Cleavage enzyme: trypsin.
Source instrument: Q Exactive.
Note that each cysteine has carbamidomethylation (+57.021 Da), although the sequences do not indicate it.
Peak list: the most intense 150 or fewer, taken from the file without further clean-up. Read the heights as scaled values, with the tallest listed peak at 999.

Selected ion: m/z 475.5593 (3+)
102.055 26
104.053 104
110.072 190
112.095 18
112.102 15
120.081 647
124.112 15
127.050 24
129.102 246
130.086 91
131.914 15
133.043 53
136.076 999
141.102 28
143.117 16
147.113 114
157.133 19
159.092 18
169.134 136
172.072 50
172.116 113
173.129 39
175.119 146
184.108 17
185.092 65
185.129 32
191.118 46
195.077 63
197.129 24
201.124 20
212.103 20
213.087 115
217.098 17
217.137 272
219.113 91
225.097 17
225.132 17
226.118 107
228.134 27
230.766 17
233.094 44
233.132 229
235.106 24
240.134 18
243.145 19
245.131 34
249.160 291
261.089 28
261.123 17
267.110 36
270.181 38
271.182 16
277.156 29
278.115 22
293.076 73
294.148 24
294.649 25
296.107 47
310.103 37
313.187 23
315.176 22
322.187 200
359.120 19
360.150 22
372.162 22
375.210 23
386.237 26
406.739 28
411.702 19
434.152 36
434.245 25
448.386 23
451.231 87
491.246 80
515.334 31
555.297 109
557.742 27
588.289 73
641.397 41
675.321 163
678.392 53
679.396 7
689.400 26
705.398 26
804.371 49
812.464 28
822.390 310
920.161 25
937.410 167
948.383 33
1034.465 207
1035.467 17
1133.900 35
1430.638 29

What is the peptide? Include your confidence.
LYNPDFSHEFR - 99%

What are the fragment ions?
imm. E 102.055, imm. H 110.072, imm. F 120.081, imm. Y 136.076, y1 175.119, int(NP-CO) 184.108, int(PD-CO) 185.092, int(NP) 212.103, int(PD) 213.087, int(FS-H2O) 217.098, int(SH) 225.097, y3²⁺ 226.118, int(FS) 235.106, a2 249.160, int(HE) 267.110, b2 277.156, int(YN) 278.115, y4²⁺ 294.649, y2 322.187, y6²⁺ 411.702, y3 451.231, y4 588.289, y5 675.321, y6-H2O 804.371, y6 822.390, y7 937.410, y8 1034.465, y8 13C 1035.467

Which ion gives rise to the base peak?
At m/z 136.076: imm. Y, corresponding to the immonium ion of tyrosine.

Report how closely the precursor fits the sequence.
The calculated m/z comes out at 475.5580, for an error of +2.8 ppm.